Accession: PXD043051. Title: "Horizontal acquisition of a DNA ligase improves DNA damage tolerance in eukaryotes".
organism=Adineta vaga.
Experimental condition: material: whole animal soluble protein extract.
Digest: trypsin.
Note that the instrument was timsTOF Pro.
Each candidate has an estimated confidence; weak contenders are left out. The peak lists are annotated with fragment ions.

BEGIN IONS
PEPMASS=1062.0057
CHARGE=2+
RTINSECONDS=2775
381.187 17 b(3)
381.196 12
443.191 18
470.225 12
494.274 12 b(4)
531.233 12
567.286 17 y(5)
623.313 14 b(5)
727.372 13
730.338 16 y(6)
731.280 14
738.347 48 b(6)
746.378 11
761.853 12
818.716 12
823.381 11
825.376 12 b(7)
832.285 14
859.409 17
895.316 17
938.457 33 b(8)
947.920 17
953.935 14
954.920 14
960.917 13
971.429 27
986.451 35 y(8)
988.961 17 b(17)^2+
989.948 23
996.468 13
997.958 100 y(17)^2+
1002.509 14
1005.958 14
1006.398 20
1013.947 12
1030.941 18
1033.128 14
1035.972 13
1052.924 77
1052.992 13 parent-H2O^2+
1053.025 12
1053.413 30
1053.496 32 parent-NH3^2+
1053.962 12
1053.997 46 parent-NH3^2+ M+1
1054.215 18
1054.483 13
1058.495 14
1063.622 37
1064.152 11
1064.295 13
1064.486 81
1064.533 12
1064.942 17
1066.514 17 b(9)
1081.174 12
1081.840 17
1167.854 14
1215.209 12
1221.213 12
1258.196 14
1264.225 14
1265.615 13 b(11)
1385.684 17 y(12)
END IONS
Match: KHDLEDSLQAQQYFSDAK
Assignment confidence: almost certain
Competing matches: none in contention
Mods: none
Formula: C92H139N25O33
Precursor mass error: +0.1 ppm
Matched intensity: 35%
Cleavages seen: 13 of 17
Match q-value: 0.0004
Precursor neutral mass: 2121.997 Da
Order not fixed by the main ion series: H2-D3, F14-A17